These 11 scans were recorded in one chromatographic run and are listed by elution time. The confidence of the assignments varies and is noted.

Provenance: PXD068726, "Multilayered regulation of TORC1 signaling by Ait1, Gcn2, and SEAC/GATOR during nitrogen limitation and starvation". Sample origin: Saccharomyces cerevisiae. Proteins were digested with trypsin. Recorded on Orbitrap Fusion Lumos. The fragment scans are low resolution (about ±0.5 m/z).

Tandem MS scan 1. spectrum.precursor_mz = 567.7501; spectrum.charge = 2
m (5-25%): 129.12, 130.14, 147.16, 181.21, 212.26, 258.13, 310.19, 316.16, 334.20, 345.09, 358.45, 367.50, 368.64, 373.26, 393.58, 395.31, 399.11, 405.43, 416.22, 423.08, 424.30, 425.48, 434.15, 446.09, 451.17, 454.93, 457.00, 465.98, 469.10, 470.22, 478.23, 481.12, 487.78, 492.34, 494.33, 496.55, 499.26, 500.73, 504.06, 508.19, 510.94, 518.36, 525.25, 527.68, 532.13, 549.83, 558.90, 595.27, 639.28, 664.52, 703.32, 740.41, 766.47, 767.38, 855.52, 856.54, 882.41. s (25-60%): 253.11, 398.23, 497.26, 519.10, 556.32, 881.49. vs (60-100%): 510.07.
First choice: HDGIATS[+79.9663]PEK
Est. probability: 0.95
Not ruled out: none
Theoretical neutral mass: 1133.4754 Da
Error: +9.0 ppm
Matched intensity: 24%
Bond coverage: 8 of 9
Protein match: Inactive diphosphatase DCS2 (DCS2, Q12123)
Protein positions: 335-344
Fragment assignments: 129.12 y1-H2O; 147.16 y1; 253.11 b2; 258.13 y2-H2O; 310.19 b3; 373.26 y3; 395.31 a4; 423.08 b4; 494.33 b5; 499.26 y9++; 519.10 precursor-H3PO4++; 558.90 precursor-H2O++; 595.27 b6; 882.41 y8

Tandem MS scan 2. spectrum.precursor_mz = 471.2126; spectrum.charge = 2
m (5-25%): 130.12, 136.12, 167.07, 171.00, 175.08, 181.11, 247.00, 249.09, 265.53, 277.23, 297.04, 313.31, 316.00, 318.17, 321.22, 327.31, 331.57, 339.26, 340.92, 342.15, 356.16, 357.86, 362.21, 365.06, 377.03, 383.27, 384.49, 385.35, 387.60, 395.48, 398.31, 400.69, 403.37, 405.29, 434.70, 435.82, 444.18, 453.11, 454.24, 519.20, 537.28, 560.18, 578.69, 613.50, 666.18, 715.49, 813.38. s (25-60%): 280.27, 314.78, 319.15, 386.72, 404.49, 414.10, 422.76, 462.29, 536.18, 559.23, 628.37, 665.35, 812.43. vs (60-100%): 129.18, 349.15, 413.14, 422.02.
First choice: QSS[+79.9663]PLSSR
Est. probability: 0.85
Not ruled out: QS[+79.9663]SPLSSR (confidence 0.10)
Theoretical neutral mass: 940.4015 Da
Error: +9.7 ppm
Matched intensity: 26%
Bond coverage: 3 of 7
Protein match: Target of rapamycin complex 2 subunit TSC11 (TSC11, P40061)
Protein positions: 9-16
Fragment assignments (best match): 175.08 y1; 280.27 y5++; 314.78 y6-H3PO4++; 349.15 y3; 365.06 b3-H2O; 422.02 precursor-H3PO4++; 559.23 y5; 560.18 y5 isotope; 628.37 y6-H3PO4; 715.49 y7-H3PO4

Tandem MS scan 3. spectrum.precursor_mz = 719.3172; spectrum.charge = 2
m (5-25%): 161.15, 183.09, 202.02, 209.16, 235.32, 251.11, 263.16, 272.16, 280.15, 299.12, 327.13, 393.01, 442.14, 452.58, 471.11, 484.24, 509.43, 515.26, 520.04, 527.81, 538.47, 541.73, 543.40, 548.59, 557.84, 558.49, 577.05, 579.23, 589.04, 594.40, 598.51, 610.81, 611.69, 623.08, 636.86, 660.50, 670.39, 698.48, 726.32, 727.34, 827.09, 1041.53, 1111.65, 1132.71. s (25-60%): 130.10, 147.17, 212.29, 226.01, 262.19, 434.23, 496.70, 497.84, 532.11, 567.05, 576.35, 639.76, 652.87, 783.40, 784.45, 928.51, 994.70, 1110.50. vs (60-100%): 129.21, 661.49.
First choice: KTS[+79.9663]ITETYGDDK
Est. probability: 0.75
Not ruled out: KT[+79.9663]SITETYGDDK (confidence 0.20)
Protein match: Serine/threonine protein kinase KIN1 (KIN1, P13185)
Protein positions: 984-995
Fragment assignments (best match): 129.21 y1-H2O; 147.17 y1; 212.29 b2-H2O; 262.19 y2; 299.12 b3-H3PO4; 434.23 y4; 579.23 y5-H2O; 594.40 b5-NH3; 670.39 precursor-H3PO4++; 698.48 y6; 928.51 y8; 1041.53 y9; 1110.50 y10-H3PO4; 1111.65 y10-H3PO4 isotope

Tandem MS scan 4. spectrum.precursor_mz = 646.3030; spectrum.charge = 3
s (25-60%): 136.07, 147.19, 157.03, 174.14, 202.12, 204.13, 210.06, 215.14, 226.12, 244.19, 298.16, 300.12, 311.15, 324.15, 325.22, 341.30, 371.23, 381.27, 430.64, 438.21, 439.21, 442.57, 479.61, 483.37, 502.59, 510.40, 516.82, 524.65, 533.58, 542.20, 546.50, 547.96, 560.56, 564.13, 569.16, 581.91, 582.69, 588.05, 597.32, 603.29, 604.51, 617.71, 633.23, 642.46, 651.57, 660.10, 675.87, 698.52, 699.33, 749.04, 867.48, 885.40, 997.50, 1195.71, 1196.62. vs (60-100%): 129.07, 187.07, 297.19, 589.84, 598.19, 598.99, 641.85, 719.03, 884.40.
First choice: S[+79.9663]SSVTLSPTISHNNNNGK
Est. probability: 0.55
Not ruled out: SS[+79.9663]SVTLSPTISHNNNNGK (confidence 0.35); SSS[+79.9663]VTLSPTISHNNNNGK (confidence 0.05)
Protein match: Zinc finger protein MSN4 (MSN4, P33749)
Protein positions: 531-548
Fragment assignments (best match): 129.07 y1-H2O; 147.19 y1; 157.03 b2-H3PO4; 204.13 y2; 300.12 y3-H2O; 324.15 b3-H2O; 542.20 b5; 546.50 y5; 598.19 y11++; 641.85 y12++; 660.10 y6; 698.52 y13++; 749.04 y14++; 867.48 b16++; 884.40 y8; 997.50 y9; 1195.71 y11; 1196.62 y11 isotope

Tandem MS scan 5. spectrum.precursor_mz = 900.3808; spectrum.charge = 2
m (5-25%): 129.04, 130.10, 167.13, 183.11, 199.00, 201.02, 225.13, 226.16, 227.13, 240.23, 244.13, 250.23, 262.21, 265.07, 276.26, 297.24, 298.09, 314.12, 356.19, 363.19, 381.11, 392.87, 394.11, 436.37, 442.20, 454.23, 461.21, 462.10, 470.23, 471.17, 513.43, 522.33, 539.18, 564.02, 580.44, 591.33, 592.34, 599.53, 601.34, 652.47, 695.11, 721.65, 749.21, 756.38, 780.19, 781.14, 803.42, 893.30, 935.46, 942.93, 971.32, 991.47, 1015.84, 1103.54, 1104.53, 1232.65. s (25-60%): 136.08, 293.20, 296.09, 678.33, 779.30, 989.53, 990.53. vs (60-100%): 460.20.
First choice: SSS[+79.9663]PEENPITSMPSEK
Est. probability: 0.70
Not ruled out: SS[+79.9663]SPEENPITSMPSEK (confidence 0.20); S[+79.9663]SSPEENPITSMPSEK (confidence 0.10)
Protein match: BEM1-interacting protein 2 (BOI2, P39969)
Protein positions: 665-680
Fragment assignments (best match): 129.04 y1-H2O; 244.13 b3-H3PO4; 276.26 y2; 314.12 a3; 363.19 y3; 442.20 y4-H2O; 460.20 y4; 461.21 y4 isotope; 470.23 b5-H3PO4; 591.33 y5; 678.33 y6; 779.30 y7; 780.19 y7 isotope; 989.53 y9; 990.53 y9 isotope; 1103.54 y10; 1104.53 y10 isotope; 1232.65 y11

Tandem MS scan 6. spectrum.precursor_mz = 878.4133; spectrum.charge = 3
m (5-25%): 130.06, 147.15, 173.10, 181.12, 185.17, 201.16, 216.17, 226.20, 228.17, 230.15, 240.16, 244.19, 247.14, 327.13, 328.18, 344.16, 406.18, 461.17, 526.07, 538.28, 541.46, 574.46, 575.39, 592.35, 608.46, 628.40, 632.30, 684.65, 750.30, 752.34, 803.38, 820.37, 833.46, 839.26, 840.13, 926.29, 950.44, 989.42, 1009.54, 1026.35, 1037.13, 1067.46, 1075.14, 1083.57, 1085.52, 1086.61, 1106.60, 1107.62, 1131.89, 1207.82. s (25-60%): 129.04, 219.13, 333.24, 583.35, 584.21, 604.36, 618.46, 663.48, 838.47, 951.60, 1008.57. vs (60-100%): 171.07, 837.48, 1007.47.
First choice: DMPTES[+79.9663]NKSINETVGLSSTTNTVK
Est. probability: 0.45
Not ruled out: DMPTESNKS[+79.9663]INETVGLSSTTNTVK (confidence 0.35); DMPT[+79.9663]ESNKSINETVGLSSTTNTVK (confidence 0.15)
Protein match: m7GpppN-mRNA hydrolase (DCP2, P53550)
Protein positions: 674-697
Fragment assignments (best match): 147.15 y1; 219.13 a2; 228.17 y2-H2O; 247.14 b2; 344.16 b3; 461.17 y4; 574.46 b5; 592.35 b10++; 604.36 y12++; 663.48 y6; 750.30 y7; 820.37 y8-NH3; 833.46 b15-H2O++; 837.48 y8; 838.47 y8 isotope; 950.44 y9; 1007.47 y10; 1008.57 y10 isotope; 1085.52 b10-H3PO4; 1106.60 y11; 1107.62 y11 isotope; 1207.82 y12

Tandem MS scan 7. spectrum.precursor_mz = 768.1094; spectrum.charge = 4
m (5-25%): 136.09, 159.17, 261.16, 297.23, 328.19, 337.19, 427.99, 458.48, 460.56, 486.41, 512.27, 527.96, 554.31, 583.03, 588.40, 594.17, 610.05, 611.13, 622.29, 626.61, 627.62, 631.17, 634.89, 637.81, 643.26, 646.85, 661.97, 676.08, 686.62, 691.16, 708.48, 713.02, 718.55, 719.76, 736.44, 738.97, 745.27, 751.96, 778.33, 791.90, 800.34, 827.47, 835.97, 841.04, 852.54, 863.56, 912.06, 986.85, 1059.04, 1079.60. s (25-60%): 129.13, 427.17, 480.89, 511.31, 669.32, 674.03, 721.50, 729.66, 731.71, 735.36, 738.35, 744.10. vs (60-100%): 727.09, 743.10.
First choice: QEQAHNET[+79.9663]ADNTSLLEENLNNIHINK
Est. probability: 0.35
Not ruled out: QEQAHNETADNTS[+79.9663]LLEENLNNIHINK (confidence 0.30); QEQAHNETADNT[+79.9663]SLLEENLNNIHINK (confidence 0.25)
Protein match: Stress response protein NST1 (NST1, P53935)
Protein positions: 228-253
Fragment assignments (best match): 129.13 y1-H2O; 261.16 y2; 427.17 y7++; 511.31 y4; 594.17 b5; 708.48 b6; 738.35 y6; 852.54 y7; 1079.60 y9

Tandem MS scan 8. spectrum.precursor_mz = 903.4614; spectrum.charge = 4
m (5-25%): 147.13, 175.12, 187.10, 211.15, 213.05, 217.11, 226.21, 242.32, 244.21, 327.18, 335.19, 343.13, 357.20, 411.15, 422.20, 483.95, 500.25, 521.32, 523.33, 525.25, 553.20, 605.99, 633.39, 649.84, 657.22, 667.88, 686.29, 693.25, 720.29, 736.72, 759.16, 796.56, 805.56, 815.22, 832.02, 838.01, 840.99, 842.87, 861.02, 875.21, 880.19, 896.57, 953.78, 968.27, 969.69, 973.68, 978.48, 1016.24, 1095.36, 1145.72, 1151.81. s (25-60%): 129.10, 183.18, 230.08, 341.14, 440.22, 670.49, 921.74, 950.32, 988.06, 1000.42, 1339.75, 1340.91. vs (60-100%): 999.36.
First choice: PITQIIS[+79.9663]ASDSEAGPKPSISLVPDKPSEPETSPR
Est. probability: 0.45
Not ruled out: PITQIISAS[+79.9663]DSEAGPKPSISLVPDKPSEPETSPR (confidence 0.20); PITQIISASDS[+79.9663]EAGPKPSISLVPDKPSEPETSPR (confidence 0.10)
Fragment assignments (best match): 175.12 y1; 183.18 a2; 211.15 b2; 341.14 y3-H2O; 422.20 b4-H2O; 440.22 b4; 500.25 y9++; 525.25 a5; 553.20 b5; 670.49 y12++; 686.29 y6; 815.22 y7; 838.01 b17-H3PO4++; 999.36 y9; 1000.42 y9 isotope; 1339.75 y12; 1340.91 y12 isotope

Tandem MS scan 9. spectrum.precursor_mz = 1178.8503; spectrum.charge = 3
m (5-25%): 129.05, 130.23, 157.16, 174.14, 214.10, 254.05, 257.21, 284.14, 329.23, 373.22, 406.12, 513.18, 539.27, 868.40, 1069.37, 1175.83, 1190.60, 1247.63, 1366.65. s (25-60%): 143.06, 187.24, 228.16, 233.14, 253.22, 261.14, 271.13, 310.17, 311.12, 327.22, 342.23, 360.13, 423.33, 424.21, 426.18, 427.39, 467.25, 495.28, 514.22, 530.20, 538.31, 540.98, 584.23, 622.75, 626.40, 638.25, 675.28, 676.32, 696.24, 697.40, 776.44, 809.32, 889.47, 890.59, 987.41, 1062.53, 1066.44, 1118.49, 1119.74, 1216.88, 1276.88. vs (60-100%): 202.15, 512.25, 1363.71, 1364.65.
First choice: NSSASTIAAANVDS[+79.9663]DDDETNLSSAGGDITHDIYK
Est. probability: 0.35
Not ruled out: NSSASTIAAANVDSDDDET[+79.9663]NLSSAGGDITHDIYK (confidence 0.30); NSSASTIAAANVDSDDDETNLS[+79.9663]SAGGDITHDIYK (confidence 0.05); NSSAST[+79.9663]IAAANVDSDDDETNLSSAGGDITHDIYK (confidence 0.05)
Fragment assignments (best match): 129.05 y1-H2O; 174.14 a2; 202.15 b2; 261.14 a3; 271.13 b3-H2O; 310.17 y2; 360.13 b4; 423.33 y3; 538.31 y4; 675.28 y5; 676.32 y5 isotope; 776.44 y6; 809.32 b17-H3PO4++; 889.47 y7; 890.59 y7 isotope; 987.41 y8-NH3; 1118.49 y10; 1363.71 y13; 1364.65 y13 isotope; 1366.65 y25++

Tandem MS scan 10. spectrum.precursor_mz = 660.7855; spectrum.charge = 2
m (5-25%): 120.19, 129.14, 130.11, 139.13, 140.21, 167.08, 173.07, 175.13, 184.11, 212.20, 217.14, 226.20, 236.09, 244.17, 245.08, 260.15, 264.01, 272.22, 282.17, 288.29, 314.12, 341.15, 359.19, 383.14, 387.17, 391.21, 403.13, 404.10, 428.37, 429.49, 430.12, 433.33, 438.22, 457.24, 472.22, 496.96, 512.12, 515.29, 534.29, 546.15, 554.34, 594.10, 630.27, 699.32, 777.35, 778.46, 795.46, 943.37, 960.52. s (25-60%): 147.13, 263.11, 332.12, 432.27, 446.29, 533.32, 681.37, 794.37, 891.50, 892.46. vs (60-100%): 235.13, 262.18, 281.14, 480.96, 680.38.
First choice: DFS[+79.9663]PNFTGIDK
Est. probability: 0.99
Not ruled out: none
Theoretical neutral mass: 1319.5435 Da
Error: +9.8 ppm
Matched intensity: 58%
Bond coverage: 7 of 10
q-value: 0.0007
Protein match: Mediator of RNA polymerase II transcription subunit 13 (SSN2, P38931)
Protein positions: 373-383
Fragment assignments: 120.19 imm. F; 129.14 y1-H2O; 147.13 y1; 235.13 a2; 244.17 y2-H2O; 245.08 b2-H2O; 262.18 y2; 332.12 b3-H3PO4; 430.12 b3; 432.27 y4; 433.33 y4 isotope; 446.29 y8++; 480.96 y9-H3PO4++; 515.29 y5-H2O; 533.32 y5; 534.29 y5 isotope; 680.38 y6; 681.37 y6 isotope; 794.37 y7; 795.46 y7 isotope; 891.50 y8; 892.46 y8 isotope; 960.52 y9-H3PO4

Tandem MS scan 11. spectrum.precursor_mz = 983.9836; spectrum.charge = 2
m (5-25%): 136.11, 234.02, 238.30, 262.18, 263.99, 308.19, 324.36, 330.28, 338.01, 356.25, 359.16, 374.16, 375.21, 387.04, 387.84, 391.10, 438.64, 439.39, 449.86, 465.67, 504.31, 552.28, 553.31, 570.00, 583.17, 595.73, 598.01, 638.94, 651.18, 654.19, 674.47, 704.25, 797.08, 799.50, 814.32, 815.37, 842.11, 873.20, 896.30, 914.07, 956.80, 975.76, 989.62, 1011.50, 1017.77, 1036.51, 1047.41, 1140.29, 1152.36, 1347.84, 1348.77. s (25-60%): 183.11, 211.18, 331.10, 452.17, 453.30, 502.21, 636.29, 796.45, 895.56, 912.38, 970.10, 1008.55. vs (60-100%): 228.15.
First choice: INFEPILEVPETSS[+79.9663]PSK
Est. probability: 0.65
Not ruled out: INFEPILEVPETS[+79.9663]SPSK (confidence 0.25); INFEPILEVPET[+79.9663]SSPSK (confidence 0.10)
Protein match: DNA repair protein RAD9 (RAD9, P14737)
Protein positions: 481-497
Fragment assignments (best match): 211.18 b2-NH3; 228.15 b2; 234.02 y2; 331.10 y3; 375.21 b3; 504.31 b4; 797.08 y14++; 799.50 a7; 814.32 y8-H3PO4; 815.37 y7; 912.38 y8; 1011.50 y9